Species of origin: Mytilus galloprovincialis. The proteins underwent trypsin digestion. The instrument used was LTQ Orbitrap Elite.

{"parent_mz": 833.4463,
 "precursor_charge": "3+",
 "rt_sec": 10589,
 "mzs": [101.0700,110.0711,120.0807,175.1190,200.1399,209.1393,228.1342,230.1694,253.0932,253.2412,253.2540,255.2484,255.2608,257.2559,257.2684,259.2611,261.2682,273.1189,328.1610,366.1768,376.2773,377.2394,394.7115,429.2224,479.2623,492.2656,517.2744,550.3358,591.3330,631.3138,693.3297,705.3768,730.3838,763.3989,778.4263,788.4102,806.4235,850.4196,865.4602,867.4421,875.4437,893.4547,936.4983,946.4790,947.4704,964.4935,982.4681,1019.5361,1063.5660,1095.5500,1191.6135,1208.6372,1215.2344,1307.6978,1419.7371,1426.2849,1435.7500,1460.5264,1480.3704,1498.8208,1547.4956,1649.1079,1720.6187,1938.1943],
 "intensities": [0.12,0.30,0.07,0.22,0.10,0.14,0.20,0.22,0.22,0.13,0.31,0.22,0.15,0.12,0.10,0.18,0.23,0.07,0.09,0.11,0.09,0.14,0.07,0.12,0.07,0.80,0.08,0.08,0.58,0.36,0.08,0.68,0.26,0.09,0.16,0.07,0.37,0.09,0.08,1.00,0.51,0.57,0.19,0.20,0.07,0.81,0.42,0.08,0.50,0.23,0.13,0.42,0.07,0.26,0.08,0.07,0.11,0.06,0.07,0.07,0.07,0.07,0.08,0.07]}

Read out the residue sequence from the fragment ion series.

The precursor sits at m/z 833.4463 with charge 3+, so the neutral mass is 2497.317 Da.

From the C-terminus, the y series, with water plus one proton (19.018) as its origin:
y1 175.1190: +156.1012 = R
y(n) 517.2744: +342.1554 = a gap, left open
y(n) 631.3138: +114.0394 = N
y(n) 730.3838: +99.0700 = V
y(n) 867.4421: +137.0583 = H
y(n) 982.4681: +115.0260 = D
y(n) 1095.5500: +113.0819 = L/I
y(n) 1208.6372: +113.0872 = L/I
y(n) 1307.6978: +99.0606 = V
Subtracting the last y ion from MH+: 1190.63 = a gap, left open

For the b series, read from the N-terminus and start from a proton (1.007):
b1 377.2394: +376.2321 = F with the terminal +229.16
b2 492.2656: +115.0262 = D
b3 591.3330: +99.0674 = V
b4 705.3768: +114.0438 = N
b5 806.4235: +101.0467 = T
b6 893.4547: +87.0312 = S
b7 964.4935: +71.0388 = A
b8 1063.5660: +99.0725 = V
b9 1191.6135: +128.0475 = Q

From these steps alone: (+229.16)-FDVNTSAVQVLLDHVN{342.1554}R. L is written for L/I.

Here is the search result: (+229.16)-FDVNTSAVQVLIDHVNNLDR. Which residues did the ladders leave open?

Gap 342.1554 -> NLD (342.154)
Calculated mass 2497.313 Da; observed 2497.317 Da.

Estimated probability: 0.99
Peak assignments: imm Q = 101.07, imm H = 110.07, imm F = 120.08, y1+ = 175.12, internal-VQ-CO = 200.14, internal-VQ = 228.13, whole tag = 230.17, internal-DH = 253.09, y2-NH3+ = 273.12, internal-VNN = 328.16, internal-IDH = 366.18, b1+ = 377.24, internal-LIDH = 479.26, b2+ = 492.27, y4+ = 517.27, b3+ = 591.33, y5+ = 631.31, b4+ = 705.38, y6+ = 730.38, a5+ = 778.43, b5-H2O+ = 788.41, b5+ = 806.42, y7-NH3+ = 850.42, a6+ = 865.46, y7+ = 867.44, b6-H2O+ = 875.44, b6+ = 893.45, a7+ = 936.50, b7-H2O+ = 946.48, b7-NH3+ = 947.47, b7+ = 964.49, y8+ = 982.47, b8+ = 1063.57, y9+ = 1095.55, b9+ = 1191.61, y10+ = 1208.64, y11+ = 1307.70